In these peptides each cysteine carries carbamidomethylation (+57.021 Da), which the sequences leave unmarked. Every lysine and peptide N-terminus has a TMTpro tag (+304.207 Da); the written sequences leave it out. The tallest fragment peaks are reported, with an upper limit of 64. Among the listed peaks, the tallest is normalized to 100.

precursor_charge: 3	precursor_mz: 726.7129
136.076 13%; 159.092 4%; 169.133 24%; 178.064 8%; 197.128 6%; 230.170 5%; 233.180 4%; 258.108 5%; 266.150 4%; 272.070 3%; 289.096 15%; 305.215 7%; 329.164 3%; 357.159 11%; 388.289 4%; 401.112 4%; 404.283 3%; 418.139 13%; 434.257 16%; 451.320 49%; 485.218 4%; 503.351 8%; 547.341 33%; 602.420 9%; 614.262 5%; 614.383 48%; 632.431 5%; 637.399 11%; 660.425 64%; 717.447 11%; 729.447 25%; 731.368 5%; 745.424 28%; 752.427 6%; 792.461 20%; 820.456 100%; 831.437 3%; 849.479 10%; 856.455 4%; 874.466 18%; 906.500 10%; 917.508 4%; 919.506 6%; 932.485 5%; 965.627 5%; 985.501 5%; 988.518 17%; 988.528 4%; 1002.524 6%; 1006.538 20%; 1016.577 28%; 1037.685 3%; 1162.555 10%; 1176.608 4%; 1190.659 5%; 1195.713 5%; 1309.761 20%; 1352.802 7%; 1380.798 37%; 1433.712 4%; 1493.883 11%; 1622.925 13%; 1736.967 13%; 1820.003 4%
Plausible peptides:
1) ELLCPVCQEMYK (0.99)
Elemental formula: C83[13C]14H158N18[15N]4O27S3 | Calculated monoisotopic mass: 2177.1180 Da | Intensity explained: 63% | Bond coverage: 11 of 11 | Protein match: Tripartite motif-containing protein 46 (Trim46, A0A0G2JXN2) | Position in protein: 30-41 | Measured neutral mass: 2177.117 Da | Order not shown by the fragments: none
Matched peaks: 451.320 y1; 614.383 y2; 745.424 y3; 874.466 y4; 1002.524 y5; 1162.555 y6; 434.257 b1; 547.341 b2; 660.425 b3; 820.456 b4; 917.508 b5; 1016.577 b6; 1176.608 b7; 1433.712 b9; 856.455 y4-H2O; 985.501 y5-NH3; 632.431 a3; 792.461 a4; 169.133 int. PV-CO; 197.128 int. PV; 258.108 int. QE; 289.096 int. CQ; 357.159 int. CPV; 418.139 int. CQE; 485.218 int. PVCQ; 614.262 int. PVCQE; 136.076 imm. Y; 305.215 tag ion

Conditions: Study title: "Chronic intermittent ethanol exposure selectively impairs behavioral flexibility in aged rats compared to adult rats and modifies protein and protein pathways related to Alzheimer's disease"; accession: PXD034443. Species: Rattus norvegicus. Sample conditions: material: hippocampus; time: aged (70 weeks old at start); tmt mix: ethanol gavage and water gavage rats; fraction: 4. The protease used was trypsin. The spectra were recorded on Q Exactive HF.